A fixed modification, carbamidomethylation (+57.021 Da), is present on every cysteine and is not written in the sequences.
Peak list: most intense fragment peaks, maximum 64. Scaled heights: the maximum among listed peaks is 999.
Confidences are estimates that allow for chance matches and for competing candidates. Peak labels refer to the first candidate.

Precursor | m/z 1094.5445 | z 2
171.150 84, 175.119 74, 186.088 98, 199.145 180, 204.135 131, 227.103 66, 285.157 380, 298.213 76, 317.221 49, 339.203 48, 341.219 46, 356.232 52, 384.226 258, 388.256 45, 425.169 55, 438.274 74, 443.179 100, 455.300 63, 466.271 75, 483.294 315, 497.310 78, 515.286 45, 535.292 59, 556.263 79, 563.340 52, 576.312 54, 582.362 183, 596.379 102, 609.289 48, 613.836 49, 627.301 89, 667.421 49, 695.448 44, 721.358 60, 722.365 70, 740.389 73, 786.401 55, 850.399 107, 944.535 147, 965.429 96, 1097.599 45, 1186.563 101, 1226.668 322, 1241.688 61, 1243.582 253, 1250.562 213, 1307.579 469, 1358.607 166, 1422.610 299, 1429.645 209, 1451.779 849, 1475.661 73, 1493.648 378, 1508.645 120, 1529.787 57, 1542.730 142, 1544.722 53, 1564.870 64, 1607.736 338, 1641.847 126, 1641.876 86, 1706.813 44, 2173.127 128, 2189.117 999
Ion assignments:
ion	m/z
y2	204.135
y3	317.221
y4	388.256
y5	535.292
y7	721.358
y8	850.399
y9	965.429
y12	1250.562
y13	1307.579
y14	1422.610
y15	1493.648
b2	199.145
b3	298.213
b5	483.294
b6	582.362
b7	695.448
y8-CH4SO	786.401
y12-CH4SO	1186.563
y13-CH4SO	1243.582
y14-CH4SO	1358.607
y15-CH4SO	1429.645
y16-CH4SO	1542.730
b5-NH3	466.271
a2	171.150
a5	455.300
internal-VGQ	285.157
internal-QVL	341.219
internal-VVGQ	384.226
Call: VVVGQVLADGPSTDEGEM(ox)ALGK, probability 0.99
Elemental formula: C92H154N24O35S
Share of listed intensity explained: 48%
Bonds covered: 15 of 21
Protein: DNA-directed RNA polymerase subunit beta (rpoB, A0ABY3Z409)
Protein's organism: Streptomyces rimosus
Precursor neutral mass: 2187.074 Da
Stretches of unproven order: G4-Q5, P11-T13, G16-E17, G21-K22

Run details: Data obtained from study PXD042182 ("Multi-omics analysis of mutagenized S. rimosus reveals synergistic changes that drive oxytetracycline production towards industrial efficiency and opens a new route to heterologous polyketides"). The sample under study is from Streptomyces rimosus subsp. rimosus. The sample: material: cells. Protein cleavage by trypsin. For these measurements the instrument was Q Exactive HF. Fragments with a clear isotope pattern were recalculated as singly charged ions.